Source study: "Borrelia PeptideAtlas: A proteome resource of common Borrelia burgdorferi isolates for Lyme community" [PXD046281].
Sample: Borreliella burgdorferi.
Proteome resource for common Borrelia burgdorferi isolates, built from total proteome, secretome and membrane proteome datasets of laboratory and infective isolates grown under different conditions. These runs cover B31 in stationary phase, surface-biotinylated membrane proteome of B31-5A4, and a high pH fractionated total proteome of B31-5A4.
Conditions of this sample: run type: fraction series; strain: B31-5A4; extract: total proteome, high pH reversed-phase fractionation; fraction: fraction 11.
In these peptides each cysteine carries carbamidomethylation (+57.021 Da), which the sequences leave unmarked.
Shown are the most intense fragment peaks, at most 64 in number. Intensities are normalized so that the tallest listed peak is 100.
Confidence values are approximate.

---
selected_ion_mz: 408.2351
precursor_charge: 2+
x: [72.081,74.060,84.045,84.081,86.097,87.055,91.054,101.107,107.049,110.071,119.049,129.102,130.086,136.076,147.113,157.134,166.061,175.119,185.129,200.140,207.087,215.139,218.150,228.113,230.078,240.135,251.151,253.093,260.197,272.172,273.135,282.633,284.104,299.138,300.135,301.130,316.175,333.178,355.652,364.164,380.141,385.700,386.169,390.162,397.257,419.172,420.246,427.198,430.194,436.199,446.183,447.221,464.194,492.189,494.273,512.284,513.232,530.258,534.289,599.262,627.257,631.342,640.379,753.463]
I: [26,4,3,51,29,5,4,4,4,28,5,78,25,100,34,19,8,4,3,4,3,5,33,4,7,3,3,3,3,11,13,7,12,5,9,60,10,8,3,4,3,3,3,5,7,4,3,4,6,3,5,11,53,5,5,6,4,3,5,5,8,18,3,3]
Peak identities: nothing assigned
First choice: none found
Observed mass: 814.456 Da